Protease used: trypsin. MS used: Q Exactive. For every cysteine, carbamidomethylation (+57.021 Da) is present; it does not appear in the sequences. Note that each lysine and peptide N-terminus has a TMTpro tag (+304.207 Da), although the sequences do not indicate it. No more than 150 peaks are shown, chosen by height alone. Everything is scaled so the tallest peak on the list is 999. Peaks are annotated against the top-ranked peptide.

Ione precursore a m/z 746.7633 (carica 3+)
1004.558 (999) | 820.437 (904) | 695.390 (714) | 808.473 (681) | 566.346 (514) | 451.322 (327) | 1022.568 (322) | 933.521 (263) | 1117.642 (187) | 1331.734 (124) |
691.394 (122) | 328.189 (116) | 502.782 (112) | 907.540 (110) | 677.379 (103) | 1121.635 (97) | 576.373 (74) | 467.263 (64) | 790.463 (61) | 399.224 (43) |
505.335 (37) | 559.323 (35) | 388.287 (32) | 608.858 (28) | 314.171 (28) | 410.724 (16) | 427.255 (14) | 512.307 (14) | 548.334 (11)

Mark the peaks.
451.322 y(1) +K; 566.346 y(2) +D; 695.390 y(3) +E; 808.473 y(4) +L; 907.540 y(5) +V; 1022.568 y(6) +D; 1121.635 y(7) +V; 505.335 b(2) +SL; 576.373 b(3) +A; 691.394 b(4) +D; 820.437 b(5) +E; 933.521 b(6) +L; 1004.558 b(7) +A; 1117.642 b(8) +L; 1331.734 b(10) +VD; 548.334 y(2)-H2O; 677.379 y(3)-H2O; 790.463 y(4)-H2O; 502.782 y(6)-H2O^2; 608.858 y(8)-H2O^2; 314.171 int. ELA; 399.224 int. ALVD; 427.255 int. ELAL

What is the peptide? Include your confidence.
SLADELALVDVLEDK (near certain)

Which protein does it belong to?
L-lactate dehydrogenase B chain (LDHB, P07195), residues 44 to 58.

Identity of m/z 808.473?
That peak, m/z 808.473, is y(4): the last 4 residues (LEDK), charge 1+.

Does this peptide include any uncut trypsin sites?
None were missed.